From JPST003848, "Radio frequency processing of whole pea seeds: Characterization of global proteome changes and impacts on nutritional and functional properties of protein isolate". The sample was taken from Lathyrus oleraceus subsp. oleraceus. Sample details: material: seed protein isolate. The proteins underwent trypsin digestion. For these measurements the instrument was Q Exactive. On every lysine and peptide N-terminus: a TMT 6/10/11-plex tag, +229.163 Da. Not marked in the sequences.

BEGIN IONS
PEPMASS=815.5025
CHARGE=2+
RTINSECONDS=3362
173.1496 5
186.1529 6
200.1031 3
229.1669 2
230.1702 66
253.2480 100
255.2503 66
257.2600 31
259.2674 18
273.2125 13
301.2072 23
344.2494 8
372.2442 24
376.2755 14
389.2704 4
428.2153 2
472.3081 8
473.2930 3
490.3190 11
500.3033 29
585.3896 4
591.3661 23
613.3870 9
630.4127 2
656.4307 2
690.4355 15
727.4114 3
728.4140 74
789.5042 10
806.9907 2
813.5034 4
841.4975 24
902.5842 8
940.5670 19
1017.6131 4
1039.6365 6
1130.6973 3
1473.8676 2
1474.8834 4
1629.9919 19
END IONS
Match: AAQLDIVVTNK - secure, 99%
Theoretical neutral mass: 1628.9867 Da
Precursor mass error: +2.3 ppm
Matched intensity: 64%
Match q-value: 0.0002
Protein: 60S ribosomal protein L32-1 (KIW84_034707, A0A9D4XZ51)
Protein positions: 249-259
Observed mass: 1628.990 Da
Residues whose order the peaks leave open: none
Peak assignments:
200.1031	internal AQ
230.1702	intact tag
273.2125	a1+
301.2072	b1+
344.2494	a2+
372.2442	b2+
376.2755	y1+
428.2153	internal AQLD
472.3081	a3+
473.2930	y2-NH3+
490.3190	y2+
500.3033	b3+
585.3896	a4+
591.3661	y3+
613.3870	b4+
690.4355	y4+
728.4140	b5+
789.5042	y5+
806.9907	precursor-NH3++
813.5034	a6+
841.4975	b6+
902.5842	y6+
940.5670	b7+
1017.6131	y7+
1039.6365	b8+
1130.6973	y8+
1629.9919	precursor+